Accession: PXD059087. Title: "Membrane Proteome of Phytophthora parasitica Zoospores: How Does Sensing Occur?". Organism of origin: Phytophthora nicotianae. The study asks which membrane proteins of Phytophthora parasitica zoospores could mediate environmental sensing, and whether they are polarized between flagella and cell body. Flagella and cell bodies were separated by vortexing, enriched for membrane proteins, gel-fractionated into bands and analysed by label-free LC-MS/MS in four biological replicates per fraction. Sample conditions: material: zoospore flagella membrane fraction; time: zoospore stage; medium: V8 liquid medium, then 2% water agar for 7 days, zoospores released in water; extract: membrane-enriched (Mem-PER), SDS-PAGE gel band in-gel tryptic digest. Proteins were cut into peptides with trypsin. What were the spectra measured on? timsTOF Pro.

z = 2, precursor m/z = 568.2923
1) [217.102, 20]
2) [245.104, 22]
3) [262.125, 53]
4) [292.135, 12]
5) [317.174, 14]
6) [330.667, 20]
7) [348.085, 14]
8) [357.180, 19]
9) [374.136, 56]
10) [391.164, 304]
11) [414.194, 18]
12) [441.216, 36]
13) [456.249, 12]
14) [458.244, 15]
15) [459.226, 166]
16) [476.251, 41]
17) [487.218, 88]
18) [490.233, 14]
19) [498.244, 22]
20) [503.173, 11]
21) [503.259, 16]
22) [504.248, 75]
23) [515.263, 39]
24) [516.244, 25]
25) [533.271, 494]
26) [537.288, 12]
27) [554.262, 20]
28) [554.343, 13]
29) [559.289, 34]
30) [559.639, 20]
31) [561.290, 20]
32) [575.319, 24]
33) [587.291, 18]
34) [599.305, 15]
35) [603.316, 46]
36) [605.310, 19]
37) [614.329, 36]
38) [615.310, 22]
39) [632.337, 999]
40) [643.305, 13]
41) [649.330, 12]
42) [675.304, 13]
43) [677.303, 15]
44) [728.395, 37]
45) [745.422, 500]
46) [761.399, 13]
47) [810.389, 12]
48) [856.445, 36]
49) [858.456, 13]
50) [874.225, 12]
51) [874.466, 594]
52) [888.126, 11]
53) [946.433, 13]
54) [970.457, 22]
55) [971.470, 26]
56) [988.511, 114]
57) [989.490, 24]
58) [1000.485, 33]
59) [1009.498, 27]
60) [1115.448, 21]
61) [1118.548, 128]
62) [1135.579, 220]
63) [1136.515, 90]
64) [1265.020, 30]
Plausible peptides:
- FNEIVGQNSK	confident, 99%
Modifications: none
Bonds covered: 6 of 9
Residues the ladder does not order: Q7-K10
Assignments:
357.180 → internal NEI
374.136 → b3-NH3
391.164 → b3
456.249 → internal NEIV
458.244 → y4-H2O
459.226 → y4-NH3
476.251 → y4
487.218 → b4-NH3
504.248 → b4
515.263 → y5-H2O
516.244 → y5-NH3
533.271 → y5
559.289 → precursor-H2O++
575.319 → a5
603.316 → b5
614.329 → y6-H2O
615.310 → y6-NH3
632.337 → y6
643.305 → b6-NH3
728.395 → y7-NH3
745.422 → y7
874.466 → y8
971.470 → b9-H2O
988.511 → y9
1135.579 → precursor